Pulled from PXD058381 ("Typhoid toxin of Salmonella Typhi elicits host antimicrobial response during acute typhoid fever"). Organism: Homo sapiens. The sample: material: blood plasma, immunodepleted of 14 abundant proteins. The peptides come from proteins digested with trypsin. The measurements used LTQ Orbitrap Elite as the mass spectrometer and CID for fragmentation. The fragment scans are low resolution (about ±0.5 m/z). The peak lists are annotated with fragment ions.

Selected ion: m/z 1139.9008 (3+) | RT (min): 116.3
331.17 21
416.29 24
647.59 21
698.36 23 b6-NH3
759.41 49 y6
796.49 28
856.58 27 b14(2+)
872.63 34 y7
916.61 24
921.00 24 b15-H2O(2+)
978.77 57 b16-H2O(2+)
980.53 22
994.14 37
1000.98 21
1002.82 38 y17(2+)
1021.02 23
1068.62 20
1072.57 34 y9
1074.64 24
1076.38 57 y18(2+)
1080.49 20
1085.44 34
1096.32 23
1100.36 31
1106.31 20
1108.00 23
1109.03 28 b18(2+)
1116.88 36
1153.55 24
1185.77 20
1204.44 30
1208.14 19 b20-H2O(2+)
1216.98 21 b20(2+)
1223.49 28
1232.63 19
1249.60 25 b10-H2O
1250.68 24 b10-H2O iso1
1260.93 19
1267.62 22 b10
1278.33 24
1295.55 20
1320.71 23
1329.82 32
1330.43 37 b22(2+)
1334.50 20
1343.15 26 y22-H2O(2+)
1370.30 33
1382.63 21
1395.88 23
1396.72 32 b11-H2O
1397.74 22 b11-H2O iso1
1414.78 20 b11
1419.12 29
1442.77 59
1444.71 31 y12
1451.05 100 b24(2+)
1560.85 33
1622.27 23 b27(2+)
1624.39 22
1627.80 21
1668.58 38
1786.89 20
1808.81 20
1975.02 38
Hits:
1) Q[Deamidated]KDVDKEFYLFPTVFDENESLLLEDNIR (more likely than not, 65%)
2) QKDVDKEFYLFPTVFDEN[Deamidated]ESLLLEDNIR (less likely, 10%)
3) none of these (less likely, 25%)
Neutral mass: 3416.681 Da